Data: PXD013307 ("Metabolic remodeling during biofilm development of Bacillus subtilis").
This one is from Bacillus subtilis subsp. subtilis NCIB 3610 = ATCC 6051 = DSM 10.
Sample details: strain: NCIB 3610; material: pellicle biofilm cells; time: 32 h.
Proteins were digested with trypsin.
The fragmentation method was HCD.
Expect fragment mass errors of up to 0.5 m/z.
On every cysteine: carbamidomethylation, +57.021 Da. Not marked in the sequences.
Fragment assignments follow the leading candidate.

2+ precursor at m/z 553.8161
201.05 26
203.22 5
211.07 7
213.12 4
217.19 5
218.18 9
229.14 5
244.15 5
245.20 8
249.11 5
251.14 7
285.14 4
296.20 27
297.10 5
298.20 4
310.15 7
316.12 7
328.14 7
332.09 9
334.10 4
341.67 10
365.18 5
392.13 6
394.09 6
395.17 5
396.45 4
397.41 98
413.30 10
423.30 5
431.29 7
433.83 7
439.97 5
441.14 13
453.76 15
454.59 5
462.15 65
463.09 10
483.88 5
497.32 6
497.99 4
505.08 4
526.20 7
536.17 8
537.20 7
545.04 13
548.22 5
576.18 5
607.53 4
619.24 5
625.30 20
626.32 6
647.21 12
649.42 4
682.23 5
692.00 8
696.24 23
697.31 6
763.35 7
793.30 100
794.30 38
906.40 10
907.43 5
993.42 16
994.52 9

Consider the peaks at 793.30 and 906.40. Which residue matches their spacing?
Subtraction gives 113.10, which matches the residue mass of leucine or isoleucine (L/I) (113.08).

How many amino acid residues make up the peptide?
It contains 10 residues.

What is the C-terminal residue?
That is lysine (K).

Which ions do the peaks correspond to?
218.18 y2 +AK
365.18 y3 +F
462.15 y4 +P
625.30 y5 +Y
696.24 y6 +A
793.30 y7 +P
397.41 y7++
906.40 y8 +L
453.76 y8++
993.42 y9 +S
201.05 b2 +IS
296.20 b3-H2O
545.04 precursor-H2O++
463.09 y4 isotope
626.32 y5 isotope
697.31 y6 isotope
794.30 y7 isotope
907.43 y8 isotope
994.52 y9 isotope

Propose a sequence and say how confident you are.
ISLPAYPFAK, probability 0.99

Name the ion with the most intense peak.
The signal at m/z 793.30 corresponds to y7, namely the last 7 residues (PAYPFAK), charge 1+.

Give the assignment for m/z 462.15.
m/z 462.15 is y4: the last 4 residues (PFAK), charge 1+.